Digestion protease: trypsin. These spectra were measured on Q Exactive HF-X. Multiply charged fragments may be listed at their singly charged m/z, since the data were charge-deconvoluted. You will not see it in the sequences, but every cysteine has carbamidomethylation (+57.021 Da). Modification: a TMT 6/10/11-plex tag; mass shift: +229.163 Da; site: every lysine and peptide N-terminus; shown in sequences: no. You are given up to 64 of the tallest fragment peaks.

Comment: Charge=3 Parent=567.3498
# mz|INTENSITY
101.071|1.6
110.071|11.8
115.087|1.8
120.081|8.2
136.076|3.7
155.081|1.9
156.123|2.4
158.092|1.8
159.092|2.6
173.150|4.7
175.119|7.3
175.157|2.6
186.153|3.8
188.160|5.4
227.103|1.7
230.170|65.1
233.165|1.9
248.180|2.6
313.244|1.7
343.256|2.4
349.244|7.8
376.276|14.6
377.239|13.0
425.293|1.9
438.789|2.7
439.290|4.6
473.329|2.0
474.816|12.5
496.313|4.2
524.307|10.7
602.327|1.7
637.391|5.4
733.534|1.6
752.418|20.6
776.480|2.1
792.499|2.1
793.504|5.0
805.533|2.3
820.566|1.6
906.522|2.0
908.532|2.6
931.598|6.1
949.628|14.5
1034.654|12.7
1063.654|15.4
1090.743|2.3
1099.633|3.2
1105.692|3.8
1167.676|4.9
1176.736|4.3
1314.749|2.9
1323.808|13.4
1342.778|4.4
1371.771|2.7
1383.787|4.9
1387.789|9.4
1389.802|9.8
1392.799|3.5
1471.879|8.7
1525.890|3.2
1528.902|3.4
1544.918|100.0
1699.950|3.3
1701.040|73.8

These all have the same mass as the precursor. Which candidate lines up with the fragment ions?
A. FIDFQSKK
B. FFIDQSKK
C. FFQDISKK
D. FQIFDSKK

Answer: B (FFIDQSKK). b and y ions matched: 7 for A, 11 for B, 7 for C and 5 for D.

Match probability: 0.99
Assignments:
m/z 101.071: Imm-Q
m/z 120.081: Imm-F
m/z 230.170: intact tag
m/z 349.244: a1
m/z 376.276: y1
m/z 377.239: b1
m/z 474.816: y4++
m/z 496.313: a2
m/z 524.307: b2
m/z 637.391: b3
m/z 733.534: y2
m/z 752.418: b4
m/z 820.566: y3
m/z 931.598: y4-NH3
m/z 1063.654: y5
m/z 1176.736: y6
m/z 1323.808: y7